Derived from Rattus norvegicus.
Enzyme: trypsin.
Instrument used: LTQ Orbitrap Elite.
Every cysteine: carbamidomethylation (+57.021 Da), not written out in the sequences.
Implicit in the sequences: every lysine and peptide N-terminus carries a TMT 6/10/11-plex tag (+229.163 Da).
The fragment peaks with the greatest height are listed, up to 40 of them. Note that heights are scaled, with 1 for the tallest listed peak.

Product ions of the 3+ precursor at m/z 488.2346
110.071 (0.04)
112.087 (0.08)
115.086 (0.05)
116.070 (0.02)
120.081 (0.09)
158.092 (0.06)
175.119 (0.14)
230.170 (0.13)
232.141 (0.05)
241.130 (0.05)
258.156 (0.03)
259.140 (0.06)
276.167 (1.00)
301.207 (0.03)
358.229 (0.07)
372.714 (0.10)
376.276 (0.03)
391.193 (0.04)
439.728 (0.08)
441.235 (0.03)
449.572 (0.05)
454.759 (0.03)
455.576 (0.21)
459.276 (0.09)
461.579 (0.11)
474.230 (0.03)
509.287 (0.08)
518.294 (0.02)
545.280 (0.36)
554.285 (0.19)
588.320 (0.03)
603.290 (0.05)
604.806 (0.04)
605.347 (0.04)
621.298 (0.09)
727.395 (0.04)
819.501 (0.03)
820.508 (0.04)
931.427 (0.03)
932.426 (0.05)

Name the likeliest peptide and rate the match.
#1 AGETRFT[Phospho]DTR (prob. 99%)

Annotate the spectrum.
112.09  R-17 immonium
120.08  F immonium
158.09  y1-17
175.12  y1
230.17  intact tag
258.16  y2-18
259.14  y2-17
276.17  y2
301.21  b1
358.23  b2
372.71  b5(2+)
391.19  y3
439.73  y7-98(2+)
455.58  precursor-98(3+)
459.28  a3
474.23  y4-98
545.28  b8-98(2+)
588.32  b4
621.30  y5-98
727.40  b5-17

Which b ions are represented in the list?
b1, b2, b4 and b5.

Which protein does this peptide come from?
Elongation factor 2 (Eef2, P05197), residues 51 to 60.

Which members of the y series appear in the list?
y1, y2 and y3.

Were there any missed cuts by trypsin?
The chain stayed uncut after R5, which makes 1.